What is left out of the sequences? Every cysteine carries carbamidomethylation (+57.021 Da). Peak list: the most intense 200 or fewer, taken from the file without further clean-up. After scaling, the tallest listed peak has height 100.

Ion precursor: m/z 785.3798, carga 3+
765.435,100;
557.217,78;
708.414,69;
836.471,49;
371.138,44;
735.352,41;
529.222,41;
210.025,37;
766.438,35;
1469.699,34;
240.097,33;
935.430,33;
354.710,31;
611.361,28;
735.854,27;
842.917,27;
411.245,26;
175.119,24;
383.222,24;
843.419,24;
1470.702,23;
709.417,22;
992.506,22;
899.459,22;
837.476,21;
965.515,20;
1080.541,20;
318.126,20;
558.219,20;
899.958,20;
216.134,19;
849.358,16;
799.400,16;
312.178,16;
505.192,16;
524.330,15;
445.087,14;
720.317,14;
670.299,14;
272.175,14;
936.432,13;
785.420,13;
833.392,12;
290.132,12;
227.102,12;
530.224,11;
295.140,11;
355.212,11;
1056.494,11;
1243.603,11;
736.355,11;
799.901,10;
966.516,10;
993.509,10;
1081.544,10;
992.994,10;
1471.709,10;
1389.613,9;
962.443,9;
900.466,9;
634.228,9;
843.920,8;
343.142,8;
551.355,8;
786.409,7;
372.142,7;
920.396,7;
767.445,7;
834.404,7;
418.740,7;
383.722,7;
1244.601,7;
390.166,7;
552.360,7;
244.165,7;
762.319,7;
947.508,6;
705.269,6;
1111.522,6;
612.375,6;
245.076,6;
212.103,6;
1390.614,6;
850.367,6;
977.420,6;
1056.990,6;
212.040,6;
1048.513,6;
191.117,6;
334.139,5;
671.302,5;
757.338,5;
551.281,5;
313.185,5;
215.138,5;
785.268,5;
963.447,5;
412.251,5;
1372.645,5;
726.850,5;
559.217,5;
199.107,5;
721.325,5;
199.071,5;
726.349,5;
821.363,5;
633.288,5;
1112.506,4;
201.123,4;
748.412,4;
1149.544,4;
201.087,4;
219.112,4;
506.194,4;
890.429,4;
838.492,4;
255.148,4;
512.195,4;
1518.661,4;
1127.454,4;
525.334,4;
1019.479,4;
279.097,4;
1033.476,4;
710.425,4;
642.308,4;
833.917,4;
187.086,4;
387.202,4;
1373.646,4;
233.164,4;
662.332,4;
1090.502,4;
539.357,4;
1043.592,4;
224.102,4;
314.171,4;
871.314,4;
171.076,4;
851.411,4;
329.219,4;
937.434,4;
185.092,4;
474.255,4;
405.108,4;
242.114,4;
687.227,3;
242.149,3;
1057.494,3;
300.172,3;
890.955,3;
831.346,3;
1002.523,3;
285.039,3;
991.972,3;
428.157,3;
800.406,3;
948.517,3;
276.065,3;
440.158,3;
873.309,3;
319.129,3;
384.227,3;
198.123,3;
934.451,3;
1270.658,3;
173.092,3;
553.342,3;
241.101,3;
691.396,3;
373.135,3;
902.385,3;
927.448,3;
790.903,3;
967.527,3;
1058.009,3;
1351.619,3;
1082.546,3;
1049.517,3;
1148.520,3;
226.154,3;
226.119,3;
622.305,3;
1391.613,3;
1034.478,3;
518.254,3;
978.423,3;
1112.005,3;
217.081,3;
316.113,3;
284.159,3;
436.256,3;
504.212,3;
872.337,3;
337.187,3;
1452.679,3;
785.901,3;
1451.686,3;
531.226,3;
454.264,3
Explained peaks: [(175.119, "y1+"), (312.178, "y2+"), (411.245, "y3+"), (524.330, "y4+"), (611.361, "y5+"), (708.414, "y6+"), (354.710, "y6++"), (765.435, "y7+"), (383.222, "y7++"), (836.471, "y8+"), (418.740, "y8++"), (965.515, "y9+"), (1080.541, "y10+"), (1243.603, "y11+"), (622.305, "y11++"), (1372.645, "y12+"), (1469.699, "y13+"), (735.352, "y13++"), (799.400, "y14++"), (842.917, "y15++"), (899.459, "y16++"), (992.506, "y17++"), (1058.009, "y18++"), (240.097, "b2+"), (371.138, "b3+"), (557.217, "b4+"), (670.299, "b5+"), (757.338, "b6+"), (1111.522, "b9+"), (1389.613, "b11+"), (1518.661, "b12+"), (1090.502, "b19++"), (748.412, "y7-NH3+"), (947.508, "y9-H2O+"), (474.255, "y9-H2O++"), (1451.686, "y13-H2O+"), (1452.679, "y13-NH3+"), (726.349, "y13-H2O++"), (833.917, "y15-H2O++"), (212.103, "a2+"), (343.142, "a3+"), (529.222, "a4+"), (642.308, "a5+"), (173.092, "int. EA-CO"), (185.092, "int. PS"), (198.123, "int. SK-H2O"), (199.107, "int. PE-CO"), (201.087, "int. EA"), (201.123, "int. IS"), (216.134, "int. SK"), (217.081, "int. DE-CO"), (224.102, "int. GPS-H2O"), (226.119, "int. AGP"), (226.154, "int. KP"), (227.102, "int. PE"), (242.114, "int. GPS"), (245.076, "int. DE"), (272.175, "int. WI-CO"), (279.097, "int. YD"), (290.132, "int. MW-CO"), (300.172, "int. WI"), (313.185, "int. SKP"), (316.113, "int. DEA"), (318.126, "int. MW"), (329.219, "int. ISK"), (373.135, "int. DEAG"), (387.202, "int. WIS"), (390.166, "int. PEY"), (505.192, "int. PEYD"), (705.269, "int. PEYDEA"), (241.101, "b2+ isotope"), (319.129, "int. MW isotope"), (355.212, "y6++ isotope"), (372.142, "b3+ isotope"), (383.722, "y7++ isotope"), (384.227, "y7++ 2nd isotope"), (412.251, "y3+ isotope"), (506.194, "int. PEYD isotope"), (525.334, "y4+ isotope"), (530.224, "a4+ isotope"), (531.226, "a4+ 2nd isotope"), (558.219, "b4+ isotope"), (559.217, "b4+ 2nd isotope"), (671.302, "b5+ isotope"), (709.417, "y6+ isotope"), (710.425, "y6+ 2nd isotope"), (726.850, "y13-H2O++ isotope"), (735.854, "y13++ isotope"), (736.355, "y13++ 2nd isotope"), (766.438, "y7+ isotope"), (767.445, "y7+ 2nd isotope"), (799.901, "y14++ isotope"), (800.406, "y14++ 2nd isotope"), (837.476, "y8+ isotope"), (843.419, "y15++ isotope"), (843.920, "y15++ 2nd isotope"), (899.958, "y16++ isotope"), (900.466, "y16++ 2nd isotope"), (948.517, "y9-H2O+ isotope"), (966.516, "y9+ isotope"), (967.527, "y9+ 2nd isotope"), (1081.544, "y10+ isotope"), (1082.546, "y10+ 2nd isotope"), (1244.601, "y11+ isotope"), (1373.646, "y12+ isotope"), (1390.614, "b11+ isotope"), (1391.613, "b11+ 2nd isotope"), (1470.702, "y13+ isotope"), (1471.709, "y13+ 2nd isotope")]
Ranking: {"[Gln->pyro-Glu]-QQMWISKPEYDEAGPSIVHR": "99%"}
Molecular formula: C105H156N28O32S; Monoisotopic mass: 2353.1161 Da; Mass error: +0.6 ppm; Bond coverage: 18 of 19; Protein: Actin, gamma-enteric smooth muscle (ACTG2, P63267); Order not fixed by the main ion series: Q1-Q2

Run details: Material from Homo sapiens was analysed. Conditions of this sample: material: lung tissue; clinical group: adjacent non-malignant lung tissue; method: nanoLC-MS/MS, Q Exactive Plus, data-dependent, label-free. Acquired with HCD fragmentation.